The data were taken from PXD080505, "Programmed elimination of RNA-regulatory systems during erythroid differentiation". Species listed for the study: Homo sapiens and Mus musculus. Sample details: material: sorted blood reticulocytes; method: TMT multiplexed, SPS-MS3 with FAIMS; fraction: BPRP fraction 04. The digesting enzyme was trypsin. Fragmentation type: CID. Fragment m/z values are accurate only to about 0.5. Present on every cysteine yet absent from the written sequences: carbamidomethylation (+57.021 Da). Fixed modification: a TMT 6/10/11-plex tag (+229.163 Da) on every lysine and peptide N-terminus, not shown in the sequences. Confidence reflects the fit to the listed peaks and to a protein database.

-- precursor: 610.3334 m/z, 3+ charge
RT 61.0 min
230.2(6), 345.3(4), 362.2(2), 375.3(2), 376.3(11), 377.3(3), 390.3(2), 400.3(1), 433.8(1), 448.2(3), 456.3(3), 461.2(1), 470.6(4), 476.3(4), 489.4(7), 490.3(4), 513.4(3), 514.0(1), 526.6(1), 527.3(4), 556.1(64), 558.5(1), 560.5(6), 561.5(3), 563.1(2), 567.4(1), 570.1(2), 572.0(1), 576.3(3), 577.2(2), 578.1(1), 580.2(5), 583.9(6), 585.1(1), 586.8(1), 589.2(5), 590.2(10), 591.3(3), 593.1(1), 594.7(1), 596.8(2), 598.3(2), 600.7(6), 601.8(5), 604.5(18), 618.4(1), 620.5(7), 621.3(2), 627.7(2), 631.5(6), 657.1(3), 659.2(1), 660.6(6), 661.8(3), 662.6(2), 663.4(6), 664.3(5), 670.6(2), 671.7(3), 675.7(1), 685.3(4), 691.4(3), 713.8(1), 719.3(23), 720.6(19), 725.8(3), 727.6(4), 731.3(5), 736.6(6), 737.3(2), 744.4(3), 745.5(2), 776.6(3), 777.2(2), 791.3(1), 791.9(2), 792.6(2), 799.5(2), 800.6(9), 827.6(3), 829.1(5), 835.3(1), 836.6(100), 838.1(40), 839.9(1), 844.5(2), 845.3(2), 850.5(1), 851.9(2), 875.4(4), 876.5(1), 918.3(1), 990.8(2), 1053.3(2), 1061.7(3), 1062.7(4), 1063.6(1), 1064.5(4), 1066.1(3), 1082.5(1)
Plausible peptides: no confident match